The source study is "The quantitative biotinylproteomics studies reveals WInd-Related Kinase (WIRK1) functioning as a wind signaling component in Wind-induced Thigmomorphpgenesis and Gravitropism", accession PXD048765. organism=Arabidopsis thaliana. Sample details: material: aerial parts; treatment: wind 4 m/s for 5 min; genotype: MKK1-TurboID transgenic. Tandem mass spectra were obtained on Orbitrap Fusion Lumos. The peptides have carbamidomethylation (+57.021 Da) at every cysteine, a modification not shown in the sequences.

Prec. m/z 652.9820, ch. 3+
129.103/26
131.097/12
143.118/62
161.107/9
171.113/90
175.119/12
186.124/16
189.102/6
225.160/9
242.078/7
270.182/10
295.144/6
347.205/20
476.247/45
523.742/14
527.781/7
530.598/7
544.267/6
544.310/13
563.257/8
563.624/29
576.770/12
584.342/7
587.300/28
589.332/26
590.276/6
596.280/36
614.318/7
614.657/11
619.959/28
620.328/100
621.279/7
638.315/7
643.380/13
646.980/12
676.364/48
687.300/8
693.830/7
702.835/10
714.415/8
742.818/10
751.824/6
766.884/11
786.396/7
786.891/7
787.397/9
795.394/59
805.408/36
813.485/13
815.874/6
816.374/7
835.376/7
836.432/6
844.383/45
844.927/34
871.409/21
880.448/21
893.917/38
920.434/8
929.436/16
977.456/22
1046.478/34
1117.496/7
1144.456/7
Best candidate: VAVGKETKS[Phospho]GDESIETAR
Estimated confidence: secure, 98%
Chemical formula: C77H134N23O34P
Theoretical neutral mass: 1955.9201 Da
Precursor error: +2.1 ppm
Backbone bonds with an ion: 15 of 17
Source protein: Protein MODIFIER OF SNC1 1 (MOS1, Q9SB63)
Position in protein: 875-892
Species: Arabidopsis thaliana
Ions assigned: 143.118: a2 | 171.113: b2 | 175.119: y1 | 186.124: GK internal | 270.182: b3 | 347.205: y3 | 476.247: y4 | 523.742: y10-H3PO4 2+ | 527.781: b11-H3PO4 2+ | 563.257: y15 3+ | 576.770: b11 2+ | 584.342: b6 | 589.332: y5 | 596.280: y16 3+ | 619.959: y17 3+ | 620.328: precursor-H3PO4 3+ | 638.315: y12-H3PO4 2+ | 646.980: precursor-H2O 3+ | 676.364: y6 | 687.300: y12 2+ | 702.835: y13-H3PO4 2+ | 742.818: y13-H2O 2+ | 751.824: y13 2+ | 766.884: y14-H3PO4 2+ | 787.397: y7-H2O | 795.394: y15-H3PO4 2+ | 805.408: y7 | 813.485: b8 | 815.874: y14 2+ | 816.374: y14 2+ isotope | 835.376: y15-H2O 2+ | 844.383: y15 2+ | 844.927: y16-H3PO4 2+ | 880.448: y17-H3PO4 2+ | 893.917: y16 2+ | 920.434: y8 | 929.436: y17 2+ | 977.456: y9 | 1046.478: y10-H3PO4 | 1144.456: y10